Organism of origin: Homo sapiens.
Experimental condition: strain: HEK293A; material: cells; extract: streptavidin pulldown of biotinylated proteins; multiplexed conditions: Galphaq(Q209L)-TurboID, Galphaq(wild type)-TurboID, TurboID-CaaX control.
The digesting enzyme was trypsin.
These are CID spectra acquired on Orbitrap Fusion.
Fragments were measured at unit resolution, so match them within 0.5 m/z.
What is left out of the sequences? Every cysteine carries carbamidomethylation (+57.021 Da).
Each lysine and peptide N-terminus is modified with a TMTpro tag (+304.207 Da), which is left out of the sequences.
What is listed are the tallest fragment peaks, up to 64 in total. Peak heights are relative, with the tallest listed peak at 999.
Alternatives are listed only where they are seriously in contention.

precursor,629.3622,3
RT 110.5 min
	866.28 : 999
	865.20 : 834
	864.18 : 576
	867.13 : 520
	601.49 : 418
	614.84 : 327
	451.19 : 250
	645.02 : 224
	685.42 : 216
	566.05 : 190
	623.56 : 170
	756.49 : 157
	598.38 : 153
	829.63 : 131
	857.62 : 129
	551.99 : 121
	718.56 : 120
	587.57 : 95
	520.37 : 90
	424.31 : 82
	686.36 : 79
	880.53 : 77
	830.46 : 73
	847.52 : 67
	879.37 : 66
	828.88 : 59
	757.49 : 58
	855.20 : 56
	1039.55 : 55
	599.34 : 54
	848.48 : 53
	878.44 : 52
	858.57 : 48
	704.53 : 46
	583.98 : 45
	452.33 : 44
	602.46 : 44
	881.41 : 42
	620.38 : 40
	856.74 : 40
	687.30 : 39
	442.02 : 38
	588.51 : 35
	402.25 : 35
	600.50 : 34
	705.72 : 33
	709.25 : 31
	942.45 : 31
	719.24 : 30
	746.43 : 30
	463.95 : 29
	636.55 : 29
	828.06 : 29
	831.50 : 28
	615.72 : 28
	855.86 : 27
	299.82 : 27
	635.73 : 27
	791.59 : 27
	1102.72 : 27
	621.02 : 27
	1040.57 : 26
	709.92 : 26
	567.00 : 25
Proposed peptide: REGVTPWASFK
Match probability: 99%
Theoretical neutral mass: 1885.0707 Da
Precursor error: -3.1 ppm
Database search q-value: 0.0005
Neutral mass: 1885.065 Da
Order not fixed by the main ion series: R1-G3
Fragment annotation: b5++ at 424.31, y1 at 451.19, y1 isotope at 452.33, y6++ at 520.37, b7++ at 566.05, y2 at 598.38, y2 isotope at 599.34, b8++ at 601.49, y8++ at 620.38, parent-H2O+++ at 623.56, b9++ at 645.02, y3 at 685.42, y3 isotope at 686.36, b10++ at 718.56, b4 at 746.43, y4 at 756.49, y4 isotope at 757.49, b5 at 847.52, y5 at 942.45, y6 at 1039.55, y6 isotope at 1040.57